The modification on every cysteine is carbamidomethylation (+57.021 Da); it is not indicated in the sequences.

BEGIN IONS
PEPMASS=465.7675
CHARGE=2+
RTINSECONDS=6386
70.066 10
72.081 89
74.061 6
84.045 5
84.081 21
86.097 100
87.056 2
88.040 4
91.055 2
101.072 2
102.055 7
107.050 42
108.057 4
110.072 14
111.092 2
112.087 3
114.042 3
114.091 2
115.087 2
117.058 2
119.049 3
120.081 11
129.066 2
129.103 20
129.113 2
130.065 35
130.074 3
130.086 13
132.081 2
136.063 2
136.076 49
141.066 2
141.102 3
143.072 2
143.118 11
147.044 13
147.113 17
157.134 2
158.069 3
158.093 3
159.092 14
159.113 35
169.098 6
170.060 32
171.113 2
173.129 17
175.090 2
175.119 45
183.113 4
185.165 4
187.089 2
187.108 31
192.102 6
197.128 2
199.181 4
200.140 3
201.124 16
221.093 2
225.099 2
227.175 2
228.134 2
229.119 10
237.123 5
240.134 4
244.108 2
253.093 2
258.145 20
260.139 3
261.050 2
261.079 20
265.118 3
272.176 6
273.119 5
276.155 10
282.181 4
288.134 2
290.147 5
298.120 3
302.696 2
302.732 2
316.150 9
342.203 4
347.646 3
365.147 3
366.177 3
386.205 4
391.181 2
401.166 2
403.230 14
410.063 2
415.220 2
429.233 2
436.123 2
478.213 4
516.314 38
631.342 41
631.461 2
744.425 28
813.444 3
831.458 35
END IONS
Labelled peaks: 175.119 (y1 +R), 290.147 (y2 +D), 403.230 (y3 +L), 516.314 (y4 +I), 631.342 (y5 +D), 744.425 (y6 +L), 831.458 (y7 +S), 187.108 (b2 +VS), 415.220 (b4 +LD), 158.093 (y1-NH3), 273.119 (y2-NH3), 386.205 (y3-NH3), 813.444 (y7-H2O), 169.098 (b2-H2O), 282.181 (b3-H2O), 159.113 (a2), 173.129 (internal SL-CO), 183.113 (internal SL-H2O), 199.181 (internal IL-CO), 201.124 (internal SL), 227.175 (internal IL), 229.119 (internal LD), 316.150 (internal SLD), 342.203 (internal LDI), 429.233 (internal SLDI), 72.081 (imm(V)), 86.097 (imm(L/I)), 88.040 (imm(D)), 112.087 (imm(R-NH3)), 129.113 (imm(R))
Candidates, best first:
#1 VSLDILDR (0.99)
Calculated mass: 929.5182 Da | Error: +2.4 ppm | Matched intensity: 54% | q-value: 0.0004 | From protein: formate--tetrahydrofolate ligase (CELE_K07E3.4, Q21284) | Location: 56-63 | Precursor neutral mass: 929.520 Da | Order taken from the database: none

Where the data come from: Species listed for the study: Caenorhabditis elegans and Homo sapiens. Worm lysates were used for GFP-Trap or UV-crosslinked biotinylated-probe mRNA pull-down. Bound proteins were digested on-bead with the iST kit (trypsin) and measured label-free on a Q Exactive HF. Cleaved with trypsin. Spectra were recorded on Q Exactive HF using HCD fragmentation.